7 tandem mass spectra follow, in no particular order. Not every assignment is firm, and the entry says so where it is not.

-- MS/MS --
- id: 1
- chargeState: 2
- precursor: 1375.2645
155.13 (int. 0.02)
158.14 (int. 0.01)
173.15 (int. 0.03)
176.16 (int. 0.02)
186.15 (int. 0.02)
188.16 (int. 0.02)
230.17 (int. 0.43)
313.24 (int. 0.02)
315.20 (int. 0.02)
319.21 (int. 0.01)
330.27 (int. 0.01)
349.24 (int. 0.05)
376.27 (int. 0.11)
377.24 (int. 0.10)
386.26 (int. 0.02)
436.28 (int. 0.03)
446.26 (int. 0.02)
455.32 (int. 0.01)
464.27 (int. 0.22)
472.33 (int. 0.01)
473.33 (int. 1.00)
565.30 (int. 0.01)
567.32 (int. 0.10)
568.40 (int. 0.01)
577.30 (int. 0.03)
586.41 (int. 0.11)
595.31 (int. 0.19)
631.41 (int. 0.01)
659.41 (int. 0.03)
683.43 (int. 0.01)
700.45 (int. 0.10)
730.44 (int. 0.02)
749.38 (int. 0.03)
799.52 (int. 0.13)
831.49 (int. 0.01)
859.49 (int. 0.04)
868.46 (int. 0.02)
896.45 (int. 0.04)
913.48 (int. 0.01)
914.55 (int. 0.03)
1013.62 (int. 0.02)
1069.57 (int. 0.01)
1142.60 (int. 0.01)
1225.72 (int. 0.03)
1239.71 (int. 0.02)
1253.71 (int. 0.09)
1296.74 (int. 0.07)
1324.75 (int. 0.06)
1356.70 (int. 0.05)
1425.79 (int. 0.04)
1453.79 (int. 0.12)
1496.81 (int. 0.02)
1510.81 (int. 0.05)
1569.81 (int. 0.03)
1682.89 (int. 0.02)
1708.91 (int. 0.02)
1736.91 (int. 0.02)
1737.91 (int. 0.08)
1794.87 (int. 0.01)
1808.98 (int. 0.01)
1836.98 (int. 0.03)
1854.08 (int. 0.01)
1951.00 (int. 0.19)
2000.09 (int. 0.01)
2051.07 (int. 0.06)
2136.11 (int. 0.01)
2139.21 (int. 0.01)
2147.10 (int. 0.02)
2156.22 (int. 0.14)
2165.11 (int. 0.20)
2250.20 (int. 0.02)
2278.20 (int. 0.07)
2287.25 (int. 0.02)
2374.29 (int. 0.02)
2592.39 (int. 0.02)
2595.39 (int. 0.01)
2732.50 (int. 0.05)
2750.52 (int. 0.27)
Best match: (+229.16)-FSMPGFK(+229.16)AEGPEVDVNLPK(+229.16)
Confidence: secure, 99%
Assignments:
* 376.27 = y(1)+ +K(+229.16)
* 473.33 = y(2)+ +P
* 586.41 = y(3)+ +L
* 700.45 = y(4)+ +N
* 799.52 = y(5)+ +V
* 914.55 = y(6)+ +D
* 1013.62 = y(7)+ +V
* 1239.71 = y(9)+ +PE
* 1296.74 = y(10)+ +G
* 1425.79 = y(11)+ +E
* 1496.81 = y(12)+ +A
* 1854.08 = y(13)+ +K(+229.16)
* 377.24 = b(1)+ +(+229.16)-F
* 464.27 = b(2)+ +S
* 595.31 = b(3)+ +M
* 749.38 = b(5)+ +PG
* 896.45 = b(6)+ +F
* 1253.71 = b(7)+ +K(+229.16)
* 1324.75 = b(8)+ +A
* 1453.79 = b(9)+ +E
* 1510.81 = b(10)+ +G
* 1736.91 = b(12)+ +PE
* 1951.00 = b(14)+ +VD
* 455.32 = y(2)-H2O+
* 568.40 = y(3)-H2O+
* 683.43 = y(4)-NH3+
* 446.26 = b(2)-H2O+
* 577.30 = b(3)-H2O+
* 2147.10 = b(16)-NH3+
* 349.24 = a(1)+
* 436.28 = a(2)+
* 567.32 = a(3)+
* 868.46 = a(6)+
* 1225.72 = a(7)+
* 1708.91 = a(12)+
* 659.41 = int(PGFK(+229.16))
* 730.44 = int(PGFK(+229.16)A)
* 859.49 = int(PGFK(+229.16)AE)
* 230.17 = cleaved tag

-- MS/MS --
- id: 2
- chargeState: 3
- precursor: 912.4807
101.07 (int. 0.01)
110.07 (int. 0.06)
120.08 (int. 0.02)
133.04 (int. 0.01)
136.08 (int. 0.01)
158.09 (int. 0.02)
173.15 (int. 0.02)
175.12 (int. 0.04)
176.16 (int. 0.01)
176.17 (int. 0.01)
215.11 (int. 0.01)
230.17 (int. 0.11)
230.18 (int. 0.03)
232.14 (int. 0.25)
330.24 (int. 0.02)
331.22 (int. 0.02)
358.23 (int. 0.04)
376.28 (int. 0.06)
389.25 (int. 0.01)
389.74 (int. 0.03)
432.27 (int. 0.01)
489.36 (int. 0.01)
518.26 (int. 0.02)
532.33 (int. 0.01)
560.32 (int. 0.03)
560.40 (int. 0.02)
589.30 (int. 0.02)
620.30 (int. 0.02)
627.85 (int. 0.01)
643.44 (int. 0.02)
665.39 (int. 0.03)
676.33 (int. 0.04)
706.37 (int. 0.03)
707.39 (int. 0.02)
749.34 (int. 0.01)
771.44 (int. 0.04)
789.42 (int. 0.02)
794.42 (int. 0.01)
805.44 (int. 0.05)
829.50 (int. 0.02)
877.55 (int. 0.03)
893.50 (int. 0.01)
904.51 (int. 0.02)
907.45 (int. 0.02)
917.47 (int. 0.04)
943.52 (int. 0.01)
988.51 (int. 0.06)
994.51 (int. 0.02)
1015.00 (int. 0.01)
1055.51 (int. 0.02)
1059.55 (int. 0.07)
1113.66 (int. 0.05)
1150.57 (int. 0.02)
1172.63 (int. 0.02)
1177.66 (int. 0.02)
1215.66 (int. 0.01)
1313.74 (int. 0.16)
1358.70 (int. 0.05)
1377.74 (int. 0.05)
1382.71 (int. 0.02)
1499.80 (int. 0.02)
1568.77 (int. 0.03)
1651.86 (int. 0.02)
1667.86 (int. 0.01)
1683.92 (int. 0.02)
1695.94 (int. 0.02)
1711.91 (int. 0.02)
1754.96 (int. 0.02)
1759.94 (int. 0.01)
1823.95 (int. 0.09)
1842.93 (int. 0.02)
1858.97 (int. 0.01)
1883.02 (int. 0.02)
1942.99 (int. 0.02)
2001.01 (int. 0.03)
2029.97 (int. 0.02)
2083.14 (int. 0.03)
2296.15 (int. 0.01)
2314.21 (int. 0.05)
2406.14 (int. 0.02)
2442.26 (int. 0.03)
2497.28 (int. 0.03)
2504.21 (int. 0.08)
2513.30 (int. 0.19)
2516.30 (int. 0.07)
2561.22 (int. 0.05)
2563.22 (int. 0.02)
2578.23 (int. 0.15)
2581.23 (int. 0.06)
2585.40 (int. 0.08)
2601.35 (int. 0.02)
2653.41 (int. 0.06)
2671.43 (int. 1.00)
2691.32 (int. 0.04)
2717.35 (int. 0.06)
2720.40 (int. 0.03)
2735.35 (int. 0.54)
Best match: (+229.16)-QC(+57.02)ASLQAAIADAEQRGEM(+15.99)ALK(+229.16)
Confidence: probable, 90%
Assignments:
* 376.28 = y(1)+ +K(+229.16)
* 489.36 = y(2)+ +L
* 560.40 = y(3)+ +A
* 893.50 = y(6)+ +GEM(+15.99)
* 1177.66 = y(8)+ +QR
* 1377.74 = y(10)+ +AE
* 358.23 = b(1)+ +(+229.16)-Q
* 518.26 = b(2)+ +C(+57.02)
* 589.30 = b(3)+ +A
* 676.33 = b(4)+ +S
* 789.42 = b(5)+ +L
* 917.47 = b(6)+ +Q
* 988.51 = b(7)+ +A
* 1059.55 = b(8)+ +A
* 1172.63 = b(9)+ +I
* 1358.70 = b(11)+ +AD
* 1842.93 = b(15)+
* 1015.00 = b(17)++ +GE
* 643.44 = y(4)-CH4SO+
* 829.50 = y(6)-CH4SO+
* 1113.66 = y(8)-CH4SO+
* 1313.74 = y(10)-CH4SO+
* 1499.80 = y(12)-CH4SO+
* 1683.92 = y(14)-CH4SO+
* 1754.96 = y(15)-CH4SO+
* 1883.02 = y(16)-CH4SO+
* 2083.14 = y(18)-CH4SO+
* 2314.21 = y(20)-CH4SO+
* 330.24 = a(1)+
* 101.07 = imm Q
* 133.04 = imm C(cam)
* 230.17 = cleaved tag

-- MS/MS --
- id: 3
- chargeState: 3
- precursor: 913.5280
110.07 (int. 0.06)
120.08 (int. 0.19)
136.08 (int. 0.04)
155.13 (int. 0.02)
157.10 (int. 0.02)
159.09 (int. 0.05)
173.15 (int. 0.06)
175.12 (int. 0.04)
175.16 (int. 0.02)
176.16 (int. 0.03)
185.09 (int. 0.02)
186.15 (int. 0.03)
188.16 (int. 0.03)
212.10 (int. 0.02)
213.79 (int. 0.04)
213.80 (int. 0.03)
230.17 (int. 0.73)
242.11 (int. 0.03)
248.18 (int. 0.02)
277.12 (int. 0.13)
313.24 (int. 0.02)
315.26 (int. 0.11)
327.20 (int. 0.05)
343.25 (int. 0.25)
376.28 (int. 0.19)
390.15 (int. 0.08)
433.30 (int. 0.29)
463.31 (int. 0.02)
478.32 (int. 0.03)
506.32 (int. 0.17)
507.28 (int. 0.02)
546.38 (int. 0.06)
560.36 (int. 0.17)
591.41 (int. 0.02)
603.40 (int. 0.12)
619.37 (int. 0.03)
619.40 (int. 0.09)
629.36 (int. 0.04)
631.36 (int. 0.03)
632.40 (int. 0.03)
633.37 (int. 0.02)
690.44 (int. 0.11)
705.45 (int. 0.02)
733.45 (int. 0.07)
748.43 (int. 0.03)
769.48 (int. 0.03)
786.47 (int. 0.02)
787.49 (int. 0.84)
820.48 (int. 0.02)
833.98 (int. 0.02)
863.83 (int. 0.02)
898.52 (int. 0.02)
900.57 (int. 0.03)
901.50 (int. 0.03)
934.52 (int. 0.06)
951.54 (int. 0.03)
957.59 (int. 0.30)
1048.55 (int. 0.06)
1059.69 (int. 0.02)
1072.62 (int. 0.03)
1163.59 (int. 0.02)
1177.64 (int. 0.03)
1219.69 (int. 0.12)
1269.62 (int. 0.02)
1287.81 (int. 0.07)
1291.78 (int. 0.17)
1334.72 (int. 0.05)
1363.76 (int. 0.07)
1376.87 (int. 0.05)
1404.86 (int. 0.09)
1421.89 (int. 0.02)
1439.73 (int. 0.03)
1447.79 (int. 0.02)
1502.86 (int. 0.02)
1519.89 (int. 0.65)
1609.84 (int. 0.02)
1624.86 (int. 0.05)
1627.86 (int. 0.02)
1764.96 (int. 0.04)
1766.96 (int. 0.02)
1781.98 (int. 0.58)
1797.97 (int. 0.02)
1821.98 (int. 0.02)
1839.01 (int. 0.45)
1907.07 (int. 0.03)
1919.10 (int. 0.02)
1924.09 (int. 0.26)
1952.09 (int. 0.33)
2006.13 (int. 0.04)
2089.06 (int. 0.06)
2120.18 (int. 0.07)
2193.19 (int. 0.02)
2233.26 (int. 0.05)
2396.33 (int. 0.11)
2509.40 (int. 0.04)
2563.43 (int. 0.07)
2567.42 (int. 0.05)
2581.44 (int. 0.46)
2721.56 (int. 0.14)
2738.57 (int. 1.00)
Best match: (+229.16)-LYLNSNK(+229.16)LDFDGLPSGIGK(+229.16)
Confidence: secure, 99%
Assignments:
* 376.28 = y(1)+ +K(+229.16)
* 433.30 = y(2)+ +G
* 546.38 = y(3)+ +I
* 603.40 = y(4)+ +G
* 690.44 = y(5)+ +S
* 787.49 = y(6)+ +P
* 900.57 = y(7)+ +L
* 957.59 = y(8)+ +G
* 1072.62 = y(9)+ +D
* 1219.69 = y(10)+ +F
* 1334.72 = y(11)+ +D
* 1447.79 = y(12)+ +L
* 1919.10 = y(14)+ +NK(+229.16)
* 2006.13 = y(15)+ +S
* 2120.18 = y(16)+ +N
* 2233.26 = y(17)+ +L
* 2396.33 = y(18)+ +Y
* 343.25 = b(1)+ +(+229.16)-L
* 506.32 = b(2)+ +Y
* 619.40 = b(3)+ +L
* 733.45 = b(4)+ +N
* 820.48 = b(5)+ +S
* 934.52 = b(6)+ +N
* 1291.78 = b(7)+ +K(+229.16)
* 1404.86 = b(8)+ +L
* 1519.89 = b(9)+ +D
* 833.98 = b(10)++ +F
* 1781.98 = b(11)+ +D
* 1839.01 = b(12)+ +G
* 1952.09 = b(13)+ +L
* 2193.19 = b(16)+ +PSG
* 769.48 = y(6)-H2O+
* 951.54 = y(14)-NH3++
* 1502.86 = b(9)-NH3+
* 1764.96 = b(11)-NH3+
* 1821.98 = b(12)-NH3+
* 315.26 = a(1)+
* 478.32 = a(2)+
* 591.41 = a(3)+
* 705.45 = a(4)+
* 1376.87 = a(8)+
* 1924.09 = a(13)+
* 2738.57 = prec+
* 157.10 = int(PS-CO)
* 185.09 = int(PS)
* 242.11 = int(PSG)
* 120.08 = imm F
* 136.08 = imm Y
* 230.17 = cleaved tag

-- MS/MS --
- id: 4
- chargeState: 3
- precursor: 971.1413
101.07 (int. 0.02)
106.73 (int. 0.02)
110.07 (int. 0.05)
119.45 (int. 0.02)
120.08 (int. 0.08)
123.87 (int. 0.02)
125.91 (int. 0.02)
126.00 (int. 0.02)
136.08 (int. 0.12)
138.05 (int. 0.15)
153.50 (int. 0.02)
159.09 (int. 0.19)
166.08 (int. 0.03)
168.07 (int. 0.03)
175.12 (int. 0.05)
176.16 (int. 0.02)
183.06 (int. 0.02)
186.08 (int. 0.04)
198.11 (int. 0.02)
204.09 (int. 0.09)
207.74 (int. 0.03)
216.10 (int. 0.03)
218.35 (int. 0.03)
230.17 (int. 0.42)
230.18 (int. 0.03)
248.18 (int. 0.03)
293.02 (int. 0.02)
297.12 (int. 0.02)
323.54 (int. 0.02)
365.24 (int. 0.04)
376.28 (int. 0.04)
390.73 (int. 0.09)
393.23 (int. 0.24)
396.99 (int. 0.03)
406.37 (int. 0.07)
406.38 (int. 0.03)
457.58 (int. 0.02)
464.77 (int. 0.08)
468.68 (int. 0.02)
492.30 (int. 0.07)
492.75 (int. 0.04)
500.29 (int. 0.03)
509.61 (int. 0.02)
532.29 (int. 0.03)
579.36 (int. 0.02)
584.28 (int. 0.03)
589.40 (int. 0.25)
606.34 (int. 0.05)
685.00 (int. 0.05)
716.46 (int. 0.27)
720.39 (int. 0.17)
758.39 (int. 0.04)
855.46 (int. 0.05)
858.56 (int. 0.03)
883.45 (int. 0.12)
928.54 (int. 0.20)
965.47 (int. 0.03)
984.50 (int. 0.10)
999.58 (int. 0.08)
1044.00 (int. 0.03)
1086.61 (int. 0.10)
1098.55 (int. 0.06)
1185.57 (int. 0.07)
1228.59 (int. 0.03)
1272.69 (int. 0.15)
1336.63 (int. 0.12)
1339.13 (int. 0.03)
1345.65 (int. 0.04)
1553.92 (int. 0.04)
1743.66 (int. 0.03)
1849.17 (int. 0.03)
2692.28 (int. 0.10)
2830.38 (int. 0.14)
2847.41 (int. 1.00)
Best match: (+229.16)-YVNNYTNSFGGEWSAPDTM(+15.99)K(+229.16)R
Confidence: secure, 99%
Assignments:
* 175.12 = y(1)+ +R
* 390.73 = y(4)++ +TM(+15.99)K(+229.16)
* 532.29 = y(7)++ +APD
* 393.23 = b(1)+ +(+229.16)-Y
* 492.30 = b(2)+ +V
* 606.34 = b(3)+ +N
* 720.39 = b(4)+ +N
* 883.45 = b(5)+ +Y
* 984.50 = b(6)+ +T
* 1098.55 = b(7)+ +N
* 1185.57 = b(8)+ +S
* 716.46 = y(4)-CH4SO+
* 928.54 = y(6)-CH4SO+
* 999.58 = y(7)-CH4SO+
* 500.29 = y(7)-CH4SO++
* 1086.61 = y(8)-CH4SO+
* 1272.69 = y(9)-CH4SO+
* 365.24 = a(1)+
* 855.46 = a(5)+
* 965.47 = prec-NH3+++
* 120.08 = imm F
* 136.08 = imm Y
* 159.09 = imm W
* 230.17 = cleaved tag

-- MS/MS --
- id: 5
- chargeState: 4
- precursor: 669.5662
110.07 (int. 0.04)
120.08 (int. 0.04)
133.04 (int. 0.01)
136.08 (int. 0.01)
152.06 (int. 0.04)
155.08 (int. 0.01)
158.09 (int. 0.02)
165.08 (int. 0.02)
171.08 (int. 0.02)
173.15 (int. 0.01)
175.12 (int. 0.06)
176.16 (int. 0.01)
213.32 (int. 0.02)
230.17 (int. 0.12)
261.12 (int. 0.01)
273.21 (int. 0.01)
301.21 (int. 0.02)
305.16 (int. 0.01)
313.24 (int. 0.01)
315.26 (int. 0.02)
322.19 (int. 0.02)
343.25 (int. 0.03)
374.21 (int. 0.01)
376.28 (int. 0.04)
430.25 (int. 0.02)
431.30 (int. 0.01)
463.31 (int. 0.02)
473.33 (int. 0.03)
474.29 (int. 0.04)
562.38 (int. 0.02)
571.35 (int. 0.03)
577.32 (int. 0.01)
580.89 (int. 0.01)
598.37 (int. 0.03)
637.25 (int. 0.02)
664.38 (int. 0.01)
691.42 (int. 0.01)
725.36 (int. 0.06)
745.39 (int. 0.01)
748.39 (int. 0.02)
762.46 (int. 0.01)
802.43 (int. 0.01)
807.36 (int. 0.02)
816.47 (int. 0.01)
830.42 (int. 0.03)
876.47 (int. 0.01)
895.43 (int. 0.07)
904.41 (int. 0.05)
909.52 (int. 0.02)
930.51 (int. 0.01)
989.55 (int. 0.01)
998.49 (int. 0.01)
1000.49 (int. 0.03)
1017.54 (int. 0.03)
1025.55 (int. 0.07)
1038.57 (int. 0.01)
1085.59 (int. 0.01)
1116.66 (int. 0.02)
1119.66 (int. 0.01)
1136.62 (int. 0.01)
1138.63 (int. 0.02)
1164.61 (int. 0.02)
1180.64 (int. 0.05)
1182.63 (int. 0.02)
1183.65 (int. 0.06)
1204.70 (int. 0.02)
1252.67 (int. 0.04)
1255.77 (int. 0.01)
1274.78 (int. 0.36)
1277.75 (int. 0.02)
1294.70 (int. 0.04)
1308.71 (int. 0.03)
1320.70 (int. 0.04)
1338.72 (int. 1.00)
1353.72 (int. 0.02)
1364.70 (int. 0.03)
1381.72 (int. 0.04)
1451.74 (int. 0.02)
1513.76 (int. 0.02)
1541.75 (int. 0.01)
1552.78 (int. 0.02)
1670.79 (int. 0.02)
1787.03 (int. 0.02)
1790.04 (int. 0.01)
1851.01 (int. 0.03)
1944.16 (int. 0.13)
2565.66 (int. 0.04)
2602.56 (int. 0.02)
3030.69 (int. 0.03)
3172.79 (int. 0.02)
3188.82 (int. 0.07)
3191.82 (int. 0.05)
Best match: (+229.16)-YC(+57.02)K(+229.16)DINEC(+57.02)ETPGIC(+57.02)MNGR
Confidence: probable, 90%
Assignments:
* 175.12 = y(1)+ +R
* 637.25 = y(5)+
* 807.36 = y(7)+ +GI
* 904.41 = y(8)+ +P
* 1025.55 = b(4)+
* 1138.63 = b(5)+ +I
* 1252.67 = b(6)+ +N
* 1381.72 = b(7)+ +E
* 1541.75 = b(8)+ +C(+57.02)
* 1670.79 = b(9)+ +E
* 158.09 = y(1)-NH3+
* 1364.70 = b(7)-NH3+
* 1353.72 = a(7)+
* 1513.76 = a(8)+
* 133.04 = imm C(cam)
* 136.08 = imm Y
* 230.17 = cleaved tag

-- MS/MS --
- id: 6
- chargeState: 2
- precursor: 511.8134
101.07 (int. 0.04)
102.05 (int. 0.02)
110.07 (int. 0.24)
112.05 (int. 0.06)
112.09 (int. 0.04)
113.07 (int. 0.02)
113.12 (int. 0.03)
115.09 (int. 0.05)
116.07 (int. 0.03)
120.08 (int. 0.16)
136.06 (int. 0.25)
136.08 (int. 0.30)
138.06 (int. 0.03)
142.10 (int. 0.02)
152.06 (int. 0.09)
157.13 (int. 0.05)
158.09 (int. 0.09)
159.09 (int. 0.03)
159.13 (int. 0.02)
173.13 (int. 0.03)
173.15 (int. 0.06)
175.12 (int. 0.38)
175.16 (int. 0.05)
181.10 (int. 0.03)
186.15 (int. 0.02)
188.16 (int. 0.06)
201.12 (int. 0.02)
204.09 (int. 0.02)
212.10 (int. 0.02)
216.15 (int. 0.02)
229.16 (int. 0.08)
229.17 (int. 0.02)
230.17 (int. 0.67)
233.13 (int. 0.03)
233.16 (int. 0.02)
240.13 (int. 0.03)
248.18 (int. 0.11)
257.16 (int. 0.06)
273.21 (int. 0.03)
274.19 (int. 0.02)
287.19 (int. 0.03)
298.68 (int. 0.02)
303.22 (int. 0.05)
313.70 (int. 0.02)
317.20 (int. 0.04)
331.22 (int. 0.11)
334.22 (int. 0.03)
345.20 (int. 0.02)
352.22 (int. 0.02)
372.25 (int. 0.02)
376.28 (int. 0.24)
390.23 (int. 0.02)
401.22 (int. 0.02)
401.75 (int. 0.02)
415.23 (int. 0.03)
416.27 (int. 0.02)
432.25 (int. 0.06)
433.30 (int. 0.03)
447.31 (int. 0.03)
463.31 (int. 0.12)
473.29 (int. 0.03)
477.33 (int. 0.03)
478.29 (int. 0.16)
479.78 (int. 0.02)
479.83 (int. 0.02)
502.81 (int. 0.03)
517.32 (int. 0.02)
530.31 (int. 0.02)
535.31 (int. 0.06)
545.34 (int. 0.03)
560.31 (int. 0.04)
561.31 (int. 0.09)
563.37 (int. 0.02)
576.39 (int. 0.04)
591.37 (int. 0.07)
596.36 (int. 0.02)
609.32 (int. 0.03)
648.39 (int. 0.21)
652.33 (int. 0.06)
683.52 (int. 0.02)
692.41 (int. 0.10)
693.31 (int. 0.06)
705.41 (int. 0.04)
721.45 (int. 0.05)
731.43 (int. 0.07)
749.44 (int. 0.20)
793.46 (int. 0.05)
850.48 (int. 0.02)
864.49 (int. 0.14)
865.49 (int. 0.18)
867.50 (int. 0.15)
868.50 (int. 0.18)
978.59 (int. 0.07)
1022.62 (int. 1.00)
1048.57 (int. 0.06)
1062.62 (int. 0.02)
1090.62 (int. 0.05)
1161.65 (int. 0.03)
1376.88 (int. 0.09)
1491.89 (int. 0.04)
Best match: (+229.16)-TFIGTVR
Confidence: favoured, 75%
Assignments:
* 175.12 = y(1)+ +R
* 274.19 = y(2)+ +V
* 545.34 = y(5)+ +IGT
* 692.41 = y(6)+ +F
* 331.22 = b(1)+ +(+229.16)-T
* 478.29 = b(2)+ +F
* 591.37 = b(3)+ +I
* 648.39 = b(4)+ +G
* 749.44 = b(5)+ +T
* 158.09 = y(1)-NH3+
* 257.16 = y(2)-NH3+
* 415.23 = y(4)-NH3+
* 731.43 = b(5)-H2O+
* 303.22 = a(1)+
* 563.37 = a(3)+
* 721.45 = a(5)+
* 502.81 = prec-H2O++
* 1022.62 = prec+
* 112.09 = imm R-NH3
* 120.08 = imm F
* 230.17 = cleaved tag

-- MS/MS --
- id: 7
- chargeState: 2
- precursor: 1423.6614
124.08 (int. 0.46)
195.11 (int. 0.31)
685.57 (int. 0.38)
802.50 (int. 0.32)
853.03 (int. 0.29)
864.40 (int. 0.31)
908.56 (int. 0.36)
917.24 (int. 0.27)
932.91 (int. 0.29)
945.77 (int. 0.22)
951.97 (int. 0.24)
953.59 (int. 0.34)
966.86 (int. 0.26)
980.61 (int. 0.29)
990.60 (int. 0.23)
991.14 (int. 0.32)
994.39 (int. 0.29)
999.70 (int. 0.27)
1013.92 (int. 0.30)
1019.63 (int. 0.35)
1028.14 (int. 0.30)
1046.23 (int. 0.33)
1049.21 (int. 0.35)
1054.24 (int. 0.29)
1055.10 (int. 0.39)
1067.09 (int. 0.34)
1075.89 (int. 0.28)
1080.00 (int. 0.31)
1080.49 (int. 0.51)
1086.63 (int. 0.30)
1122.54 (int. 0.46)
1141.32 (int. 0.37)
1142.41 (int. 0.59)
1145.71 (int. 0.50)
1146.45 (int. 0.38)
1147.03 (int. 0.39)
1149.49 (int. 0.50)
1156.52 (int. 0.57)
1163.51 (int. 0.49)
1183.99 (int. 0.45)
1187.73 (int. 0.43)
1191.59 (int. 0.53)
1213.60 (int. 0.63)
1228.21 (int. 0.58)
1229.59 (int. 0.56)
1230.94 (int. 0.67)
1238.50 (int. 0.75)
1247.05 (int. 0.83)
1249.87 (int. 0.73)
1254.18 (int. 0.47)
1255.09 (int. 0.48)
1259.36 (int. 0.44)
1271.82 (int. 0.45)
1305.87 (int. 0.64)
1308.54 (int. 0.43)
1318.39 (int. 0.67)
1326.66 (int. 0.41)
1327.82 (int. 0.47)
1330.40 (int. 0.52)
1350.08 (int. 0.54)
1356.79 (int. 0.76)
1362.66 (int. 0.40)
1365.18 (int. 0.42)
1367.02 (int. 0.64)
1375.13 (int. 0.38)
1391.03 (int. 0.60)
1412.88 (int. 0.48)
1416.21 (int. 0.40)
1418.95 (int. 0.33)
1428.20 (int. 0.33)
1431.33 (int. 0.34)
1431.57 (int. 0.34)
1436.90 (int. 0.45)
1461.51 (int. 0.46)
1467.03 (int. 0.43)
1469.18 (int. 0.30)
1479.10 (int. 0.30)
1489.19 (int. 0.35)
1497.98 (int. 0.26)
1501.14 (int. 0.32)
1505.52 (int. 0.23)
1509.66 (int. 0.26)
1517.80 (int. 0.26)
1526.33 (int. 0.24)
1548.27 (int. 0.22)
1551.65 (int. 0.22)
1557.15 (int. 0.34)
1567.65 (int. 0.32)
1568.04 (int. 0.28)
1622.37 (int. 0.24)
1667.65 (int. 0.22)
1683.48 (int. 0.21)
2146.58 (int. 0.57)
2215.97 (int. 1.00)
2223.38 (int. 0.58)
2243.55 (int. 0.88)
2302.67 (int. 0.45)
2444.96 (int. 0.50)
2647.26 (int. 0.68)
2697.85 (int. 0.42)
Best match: no reliable match

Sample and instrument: Material from Homo sapiens was analysed. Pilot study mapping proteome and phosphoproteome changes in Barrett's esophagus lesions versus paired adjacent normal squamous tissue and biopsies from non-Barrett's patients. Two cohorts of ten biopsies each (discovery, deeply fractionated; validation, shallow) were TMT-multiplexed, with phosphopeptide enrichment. Digested with trypsin. Instrument for these spectra: Q Exactive HF-X. Multiply charged fragments may be listed at their singly charged m/z, since the data were charge-deconvoluted.